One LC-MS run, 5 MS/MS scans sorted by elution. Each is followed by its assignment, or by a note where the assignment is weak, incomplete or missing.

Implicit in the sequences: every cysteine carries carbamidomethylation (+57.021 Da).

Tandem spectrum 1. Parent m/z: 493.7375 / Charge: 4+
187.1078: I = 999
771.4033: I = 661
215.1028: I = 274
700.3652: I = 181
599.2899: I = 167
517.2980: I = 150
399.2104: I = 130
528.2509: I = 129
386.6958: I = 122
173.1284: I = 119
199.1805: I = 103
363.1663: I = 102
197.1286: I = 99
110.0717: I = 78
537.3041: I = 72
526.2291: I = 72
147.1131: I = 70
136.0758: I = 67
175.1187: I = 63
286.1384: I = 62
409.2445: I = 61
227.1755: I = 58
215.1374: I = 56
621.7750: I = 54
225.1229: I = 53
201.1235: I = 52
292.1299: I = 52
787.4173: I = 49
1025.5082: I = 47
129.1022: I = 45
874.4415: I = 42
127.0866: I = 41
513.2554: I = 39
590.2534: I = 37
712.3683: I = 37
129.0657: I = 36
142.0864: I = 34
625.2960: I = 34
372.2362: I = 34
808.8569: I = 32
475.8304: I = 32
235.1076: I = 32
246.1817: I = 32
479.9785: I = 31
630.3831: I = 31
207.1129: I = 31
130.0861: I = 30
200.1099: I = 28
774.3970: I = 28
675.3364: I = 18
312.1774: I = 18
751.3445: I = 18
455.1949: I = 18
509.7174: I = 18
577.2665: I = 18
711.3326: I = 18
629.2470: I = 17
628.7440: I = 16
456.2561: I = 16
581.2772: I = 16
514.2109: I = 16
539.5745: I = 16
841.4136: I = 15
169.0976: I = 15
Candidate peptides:
1) [Acetyl]-SLLDSDHHPSEIAESHR (strong)
Modified residues: acetylation on the N-terminus
Explained intensity: 20%
Bonds covered: 11 of 16
Protein's organism: Homo sapiens
Ions assigned:
187.1078: I = 999 [none]
771.4033: I = 661 [none]
215.1028: I = 274 [none]
700.3652: I = 181 [none]
599.2899: I = 167 [y5+]
517.2980: I = 150 [none]
399.2104: I = 130 [y3+]
528.2509: I = 129 [y4+]
386.6958: I = 122 [none]
173.1284: I = 119 [none]
199.1805: I = 103 [none]
363.1663: I = 102 [none]
197.1286: I = 99 [none]
110.0717: I = 78 [immonium H]
537.3041: I = 72 [none]
526.2291: I = 72 [none]
147.1131: I = 70 [none]
136.0758: I = 67 [none]
175.1187: I = 63 [y1+]
286.1384: I = 62 [none]
409.2445: I = 61 [none]
227.1755: I = 58 [none]
215.1374: I = 56 [a2+]
621.7750: I = 54 [b11-H2O++]
225.1229: I = 53 [b2-H2O+]
201.1235: I = 52 [none]
292.1299: I = 52 [none]
787.4173: I = 49 [none]
1025.5082: I = 47 [y9+]
129.1022: I = 45 [none]
874.4415: I = 42 [none]
127.0866: I = 41 [none]
513.2554: I = 39 [y9++]
590.2534: I = 37 [none]
712.3683: I = 37 [y6+]
129.0657: I = 36 [none]
142.0864: I = 34 [none]
625.2960: I = 34 [none]
372.2362: I = 34 [none]
808.8569: I = 32 [y14++]
475.8304: I = 32 [none]
235.1076: I = 32 [none]
246.1817: I = 32 [none]
479.9785: I = 31 [none]
630.3831: I = 31 [none]
207.1129: I = 31 [none]
130.0861: I = 30 [none]
200.1099: I = 28 [y3++]
774.3970: I = 28 [none]
675.3364: I = 18 [none]
312.1774: I = 18 [y2+]
751.3445: I = 18 [y13++]
455.1949: I = 18 [none]
509.7174: I = 18 [none]
577.2665: I = 18 [y15+++]
711.3326: I = 18 [none]
629.2470: I = 17 [none]
628.7440: I = 16 [none]
456.2561: I = 16 [none]
581.2772: I = 16 [y5-H2O+]
514.2109: I = 16 [none]
539.5745: I = 16 [y14+++]
841.4136: I = 15 [y7+]
169.0976: I = 15 [none]

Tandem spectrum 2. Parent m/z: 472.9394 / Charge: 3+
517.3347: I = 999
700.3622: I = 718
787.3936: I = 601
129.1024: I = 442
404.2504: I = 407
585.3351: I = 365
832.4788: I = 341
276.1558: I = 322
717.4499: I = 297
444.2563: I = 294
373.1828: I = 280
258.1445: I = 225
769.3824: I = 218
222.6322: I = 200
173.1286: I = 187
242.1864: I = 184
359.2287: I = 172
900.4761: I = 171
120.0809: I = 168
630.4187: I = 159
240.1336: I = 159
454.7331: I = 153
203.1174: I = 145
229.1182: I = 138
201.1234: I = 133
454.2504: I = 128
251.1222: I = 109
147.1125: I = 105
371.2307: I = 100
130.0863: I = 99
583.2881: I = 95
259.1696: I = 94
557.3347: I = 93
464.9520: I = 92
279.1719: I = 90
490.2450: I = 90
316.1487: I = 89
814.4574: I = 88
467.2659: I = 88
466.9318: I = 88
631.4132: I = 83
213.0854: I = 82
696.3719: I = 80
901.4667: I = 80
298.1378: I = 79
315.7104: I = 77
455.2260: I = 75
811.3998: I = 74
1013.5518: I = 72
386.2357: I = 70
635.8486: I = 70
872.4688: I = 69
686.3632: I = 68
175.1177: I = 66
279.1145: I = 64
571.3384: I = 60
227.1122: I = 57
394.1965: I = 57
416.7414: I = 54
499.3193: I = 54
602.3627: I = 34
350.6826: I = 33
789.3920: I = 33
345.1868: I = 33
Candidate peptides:
1) SREVIDSIIKEK (very strong)
Modified residues: none
Explained intensity: 74%
Bonds covered: 8 of 11
Protein's organism: Homo sapiens
Ions assigned:
517.3347: I = 999 [y4+]
700.3622: I = 718 [b6+]
787.3936: I = 601 [b7+]
129.1024: I = 442 [y1-H2O+]
404.2504: I = 407 [y3+]
585.3351: I = 365 [b5+]
832.4788: I = 341 [y7+]
276.1558: I = 322 [y2+]
717.4499: I = 297 [y6+]
444.2563: I = 294 [none]
373.1828: I = 280 [b3+]
258.1445: I = 225 [y2-H2O+]
769.3824: I = 218 [b7-H2O+]
222.6322: I = 200 [none]
173.1286: I = 187 [internal-SI-CO]
242.1864: I = 184 [internal-IK]
359.2287: I = 172 [y6++]
900.4761: I = 171 [b8+]
120.0809: I = 168 [none]
630.4187: I = 159 [y5+]
240.1336: I = 159 [none]
454.7331: I = 153 [none]
203.1174: I = 145 [none]
229.1182: I = 138 [internal-EV]
201.1234: I = 133 [internal-SI]
454.2504: I = 128 [none]
251.1222: I = 109 [none]
147.1125: I = 105 [y1+]
371.2307: I = 100 [internal-IKE]
130.0863: I = 99 [y1-NH3+]
583.2881: I = 95 [none]
259.1696: I = 94 [y4++]
557.3347: I = 93 [none]
464.9520: I = 92 [none]
279.1719: I = 90 [none]
490.2450: I = 90 [none]
316.1487: I = 89 [internal-IDS]
814.4574: I = 88 [none]
467.2659: I = 88 [parent-NH3+++]
466.9318: I = 88 [parent-H2O+++]
631.4132: I = 83 [none]
213.0854: I = 82 [none]
696.3719: I = 80 [none]
901.4667: I = 80 [none]
298.1378: I = 79 [internal-IDS-H2O]
315.7104: I = 77 [y5++]
455.2260: I = 75 [b4-NH3+]
811.3998: I = 74 [none]
1013.5518: I = 72 [b9+]
386.2357: I = 70 [y3-H2O+]
635.8486: I = 70 [b11++]
872.4688: I = 69 [none]
686.3632: I = 68 [none]
175.1177: I = 66 [none]
279.1145: I = 64 [none]
571.3384: I = 60 [none]
227.1122: I = 57 [b2-NH3+]
394.1965: I = 57 [b7++]
416.7414: I = 54 [y7++]
499.3193: I = 54 [y4-H2O+]
602.3627: I = 34 [none]
350.6826: I = 33 [b6++]
789.3920: I = 33 [none]
345.1868: I = 33 [a3+]

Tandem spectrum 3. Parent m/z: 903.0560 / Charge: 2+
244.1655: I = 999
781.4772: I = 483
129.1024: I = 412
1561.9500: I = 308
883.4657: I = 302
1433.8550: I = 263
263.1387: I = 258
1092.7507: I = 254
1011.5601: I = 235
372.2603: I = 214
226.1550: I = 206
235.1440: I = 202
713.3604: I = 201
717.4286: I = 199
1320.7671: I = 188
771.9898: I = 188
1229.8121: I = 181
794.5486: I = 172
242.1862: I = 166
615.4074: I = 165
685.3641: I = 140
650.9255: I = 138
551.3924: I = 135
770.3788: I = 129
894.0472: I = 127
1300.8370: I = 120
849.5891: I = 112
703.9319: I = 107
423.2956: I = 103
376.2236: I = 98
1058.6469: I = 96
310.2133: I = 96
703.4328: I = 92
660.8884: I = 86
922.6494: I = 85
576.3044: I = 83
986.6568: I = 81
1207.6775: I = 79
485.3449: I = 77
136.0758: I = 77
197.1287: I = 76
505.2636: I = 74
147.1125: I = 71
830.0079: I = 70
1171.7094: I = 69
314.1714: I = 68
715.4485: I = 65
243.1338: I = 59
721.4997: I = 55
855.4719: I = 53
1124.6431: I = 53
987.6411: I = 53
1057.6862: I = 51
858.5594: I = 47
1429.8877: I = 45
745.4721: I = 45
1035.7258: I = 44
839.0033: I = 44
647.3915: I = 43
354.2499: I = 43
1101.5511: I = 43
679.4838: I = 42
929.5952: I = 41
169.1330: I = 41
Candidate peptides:
1) YVLEAHGLKPVILKPK (very strong)
Modified residues: none
Explained intensity: 88%
Bonds covered: 13 of 15
Protein's organism: Homo sapiens
Ions assigned:
244.1655: I = 999 [y2+]
781.4772: I = 483 [b14++]
129.1024: I = 412 [y1-H2O+]
1561.9500: I = 308 [b14+]
883.4657: I = 302 [b8+]
1433.8550: I = 263 [b13+]
263.1387: I = 258 [b2+]
1092.7507: I = 254 [y10+]
1011.5601: I = 235 [b9+]
372.2603: I = 214 [y3+]
226.1550: I = 206 [y2-H2O+]
235.1440: I = 202 [a2+]
713.3604: I = 201 [b6+]
717.4286: I = 199 [b13++]
1320.7671: I = 188 [b12+]
771.9898: I = 188 [y14++]
1229.8121: I = 181 [y11+]
794.5486: I = 172 [y7+]
242.1862: I = 166 [internal-LK]
615.4074: I = 165 [y11++]
685.3641: I = 140 [a6+]
650.9255: I = 138 [y12++]
551.3924: I = 135 [internal-PVILK]
770.3788: I = 129 [b7+]
894.0472: I = 127 [parent-H2O++]
1300.8370: I = 120 [y12+]
849.5891: I = 112 [none]
703.9319: I = 107 [none]
423.2956: I = 103 [internal-PVIL]
376.2236: I = 98 [b3+]
1058.6469: I = 96 [none]
310.2133: I = 96 [internal-PVI]
703.4328: I = 92 [none]
660.8884: I = 86 [b12++]
922.6494: I = 85 [y8+]
576.3044: I = 83 [b5+]
986.6568: I = 81 [none]
1207.6775: I = 79 [b11+]
485.3449: I = 77 [y4+]
136.0758: I = 77 [immonium Y]
197.1287: I = 76 [internal-PV]
505.2636: I = 74 [b4+]
147.1125: I = 71 [y1+]
830.0079: I = 70 [b15++]
1171.7094: I = 69 [none]
314.1714: I = 68 [internal-LEA]
715.4485: I = 65 [y13++]
243.1338: I = 59 [internal-LE]
721.4997: I = 55 [none]
855.4719: I = 53 [a8+]
1124.6431: I = 53 [none]
987.6411: I = 53 [none]
1057.6862: I = 51 [none]
858.5594: I = 47 [none]
1429.8877: I = 45 [y13+]
745.4721: I = 45 [none]
1035.7258: I = 44 [y9+]
839.0033: I = 44 [none]
647.3915: I = 43 [none]
354.2499: I = 43 [y3-H2O+]
1101.5511: I = 43 [none]
679.4838: I = 42 [none]
929.5952: I = 41 [none]
169.1330: I = 41 [internal-PV-CO]

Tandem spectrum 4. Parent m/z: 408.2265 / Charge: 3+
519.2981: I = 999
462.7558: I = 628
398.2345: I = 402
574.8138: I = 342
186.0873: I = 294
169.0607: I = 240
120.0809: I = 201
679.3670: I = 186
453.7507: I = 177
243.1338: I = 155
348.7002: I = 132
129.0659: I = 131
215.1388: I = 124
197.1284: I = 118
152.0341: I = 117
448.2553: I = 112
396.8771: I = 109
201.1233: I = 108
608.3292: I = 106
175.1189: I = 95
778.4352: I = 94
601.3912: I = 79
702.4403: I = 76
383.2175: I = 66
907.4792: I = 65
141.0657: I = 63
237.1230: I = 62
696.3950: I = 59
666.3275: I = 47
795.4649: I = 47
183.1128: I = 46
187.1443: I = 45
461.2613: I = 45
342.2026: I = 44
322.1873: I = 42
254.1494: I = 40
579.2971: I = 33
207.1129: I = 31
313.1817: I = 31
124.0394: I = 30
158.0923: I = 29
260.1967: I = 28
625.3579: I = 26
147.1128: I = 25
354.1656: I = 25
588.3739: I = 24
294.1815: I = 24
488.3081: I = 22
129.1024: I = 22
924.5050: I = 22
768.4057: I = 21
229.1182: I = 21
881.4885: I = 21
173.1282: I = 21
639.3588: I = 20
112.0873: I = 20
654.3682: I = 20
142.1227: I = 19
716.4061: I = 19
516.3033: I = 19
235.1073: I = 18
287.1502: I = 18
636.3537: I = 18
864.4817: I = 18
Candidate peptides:
1) GQIEVAFRFR (very strong)
Modified residues: none
Explained intensity: 75%
Bonds covered: 7 of 9
Protein's organism: Homo sapiens
Ions assigned:
519.2981: I = 999 [y8++]
462.7558: I = 628 [y7++]
398.2345: I = 402 [y6++]
574.8138: I = 342 [y9-NH3++]
186.0873: I = 294 [b2+]
169.0607: I = 240 [b2-NH3+]
120.0809: I = 201 [immonium F]
679.3670: I = 186 [y5-NH3+]
453.7507: I = 177 [y7-H2O++]
243.1338: I = 155 [internal-IE]
348.7002: I = 132 [y5++]
129.0659: I = 131 [none]
215.1388: I = 124 [internal-IE-CO]
197.1284: I = 118 [none]
152.0341: I = 117 [none]
448.2553: I = 112 [none]
396.8771: I = 109 [none]
201.1233: I = 108 [internal-EV-CO]
608.3292: I = 106 [y4-NH3+]
175.1189: I = 95 [y1+]
778.4352: I = 94 [y6-NH3+]
601.3912: I = 79 [none]
702.4403: I = 76 [none]
383.2175: I = 66 [none]
907.4792: I = 65 [y7-NH3+]
141.0657: I = 63 [none]
237.1230: I = 62 [none]
696.3950: I = 59 [y5+]
666.3275: I = 47 [none]
795.4649: I = 47 [y6+]
183.1128: I = 46 [none]
187.1443: I = 45 [none]
461.2613: I = 45 [y3-NH3+]
342.2026: I = 44 [internal-IEV]
322.1873: I = 42 [y2+]
254.1494: I = 40 [none]
579.2971: I = 33 [none]
207.1129: I = 31 [none]
313.1817: I = 31 [y4++]
124.0394: I = 30 [none]
158.0923: I = 29 [a2+]
260.1967: I = 28 [none]
625.3579: I = 26 [y4+]
147.1128: I = 25 [none]
354.1656: I = 25 [none]
588.3739: I = 24 [none]
294.1815: I = 24 [none]
488.3081: I = 22 [none]
129.1024: I = 22 [none]
924.5050: I = 22 [y7+]
768.4057: I = 21 [none]
229.1182: I = 21 [internal-EV]
881.4885: I = 21 [none]
173.1282: I = 21 [none]
639.3588: I = 20 [none]
112.0873: I = 20 [immonium R-NH3]
654.3682: I = 20 [none]
142.1227: I = 19 [none]
716.4061: I = 19 [none]
516.3033: I = 19 [none]
235.1073: I = 18 [none]
287.1502: I = 18 [none]
636.3537: I = 18 [none]
864.4817: I = 18 [none]

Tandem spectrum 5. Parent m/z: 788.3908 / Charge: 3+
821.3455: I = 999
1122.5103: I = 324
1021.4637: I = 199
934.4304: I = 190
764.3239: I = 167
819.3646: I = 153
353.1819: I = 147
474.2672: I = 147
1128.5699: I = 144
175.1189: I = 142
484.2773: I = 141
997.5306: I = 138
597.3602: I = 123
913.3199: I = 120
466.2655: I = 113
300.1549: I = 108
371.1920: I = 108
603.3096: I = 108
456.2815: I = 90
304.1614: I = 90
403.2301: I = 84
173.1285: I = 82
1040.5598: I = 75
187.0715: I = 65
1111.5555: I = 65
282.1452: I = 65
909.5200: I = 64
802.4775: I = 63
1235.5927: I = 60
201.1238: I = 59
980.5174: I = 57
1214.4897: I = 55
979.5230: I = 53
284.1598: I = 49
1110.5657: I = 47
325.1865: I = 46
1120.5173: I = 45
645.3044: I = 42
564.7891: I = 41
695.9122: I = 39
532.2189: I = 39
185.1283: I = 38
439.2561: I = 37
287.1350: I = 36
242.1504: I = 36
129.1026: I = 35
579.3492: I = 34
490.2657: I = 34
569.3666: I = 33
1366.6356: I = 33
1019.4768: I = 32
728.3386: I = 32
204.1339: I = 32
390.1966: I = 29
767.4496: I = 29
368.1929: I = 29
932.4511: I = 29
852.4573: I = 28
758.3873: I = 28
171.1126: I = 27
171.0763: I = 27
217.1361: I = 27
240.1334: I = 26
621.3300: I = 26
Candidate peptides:
1) EGLALINGTQMITSLGCEAVER selected as M+1 (moderate)
2) EGLALINGTQMITSLGCEAVER[Deamidated] (very weak)
Protein's organism: Homo sapiens
Ions assigned under the best match:
821.3455: I = 999 [none]
1122.5103: I = 324 [none]
1021.4637: I = 199 [none]
934.4304: I = 190 [none]
764.3239: I = 167 [none]
819.3646: I = 153 [none]
353.1819: I = 147 [b4-H2O+]
474.2672: I = 147 [y4+]
1128.5699: I = 144 [b11+]
175.1189: I = 142 [y1+]
484.2773: I = 141 [b5+]
997.5306: I = 138 [b10+]
597.3602: I = 123 [b6+]
913.3199: I = 120 [none]
466.2655: I = 113 [b5-H2O+]
300.1549: I = 108 [b3+]
371.1920: I = 108 [b4+]
603.3096: I = 108 [y5+]
456.2815: I = 90 [a5+]
304.1614: I = 90 [y2+]
403.2301: I = 84 [y3+]
173.1285: I = 82 [none]
1040.5598: I = 75 [none]
187.0715: I = 65 [b2+]
1111.5555: I = 65 [none]
282.1452: I = 65 [b3-H2O+]
909.5200: I = 64 [none]
802.4775: I = 63 [none]
1235.5927: I = 60 [none]
201.1238: I = 59 [none]
980.5174: I = 57 [none]
1214.4897: I = 55 [none]
979.5230: I = 53 [b10-H2O+]
284.1598: I = 49 [none]
1110.5657: I = 47 [b11-H2O+]
325.1865: I = 46 [none]
1120.5173: I = 45 [none]
645.3044: I = 42 [none]
564.7891: I = 41 [none]
695.9122: I = 39 [none]
532.2189: I = 39 [none]
185.1283: I = 38 [none]
439.2561: I = 37 [none]
287.1350: I = 36 [y2-NH3+]
242.1504: I = 36 [internal-GLA]
129.1026: I = 35 [none]
579.3492: I = 34 [b6-H2O+]
490.2657: I = 34 [none]
569.3666: I = 33 [a6+]
1366.6356: I = 33 [none]
1019.4768: I = 32 [none]
728.3386: I = 32 [none]
204.1339: I = 32 [none]
390.1966: I = 29 [none]
767.4496: I = 29 [none]
368.1929: I = 29 [none]
932.4511: I = 29 [none]
852.4573: I = 28 [none]
758.3873: I = 28 [none]
171.1126: I = 27 [none]
171.0763: I = 27 [none]
217.1361: I = 27 [none]
240.1334: I = 26 [none]
621.3300: I = 26 [none]

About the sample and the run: Sample: Homo sapiens. enzyme=trypsin. Acquired with HCD fragmentation.